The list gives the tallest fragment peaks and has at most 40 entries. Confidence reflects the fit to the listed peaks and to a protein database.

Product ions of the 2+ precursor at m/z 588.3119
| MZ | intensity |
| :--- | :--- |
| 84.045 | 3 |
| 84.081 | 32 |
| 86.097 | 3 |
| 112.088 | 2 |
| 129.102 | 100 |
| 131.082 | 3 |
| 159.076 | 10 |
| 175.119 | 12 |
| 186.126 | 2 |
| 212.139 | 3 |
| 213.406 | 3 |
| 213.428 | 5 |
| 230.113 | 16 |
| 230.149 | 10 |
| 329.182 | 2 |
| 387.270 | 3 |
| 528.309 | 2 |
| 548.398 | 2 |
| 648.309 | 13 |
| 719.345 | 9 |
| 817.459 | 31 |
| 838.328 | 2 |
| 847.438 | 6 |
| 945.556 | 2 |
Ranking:
1. SAAVKAPGFGDR - near certain, 99%
Formula: C51H82N16O16; Calculated mass: 1174.6095 Da; Intensity explained: 39%; Bond coverage: 6 of 11; Protein: Chaperonin GroEL (groEL, A0A147FBV7); Residues: 271-282; Neutral mass: 1174.609 Da
Fragment annotation:
84.081,imm(K-NH3)
112.088,imm(R-NH3)
131.082,a2
159.076,b2
175.119,y1
230.113,b3
329.182,b4
528.309,b6
648.309,y6
719.345,y7
847.438,y8

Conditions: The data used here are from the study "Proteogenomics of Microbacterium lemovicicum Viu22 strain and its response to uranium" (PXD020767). This sample is of Microbacterium sp. LEw-1055 origin. Recorded for this sample: strain: Viu22. The proteins underwent trypsin digestion. Spectrometer: Q Exactive HF.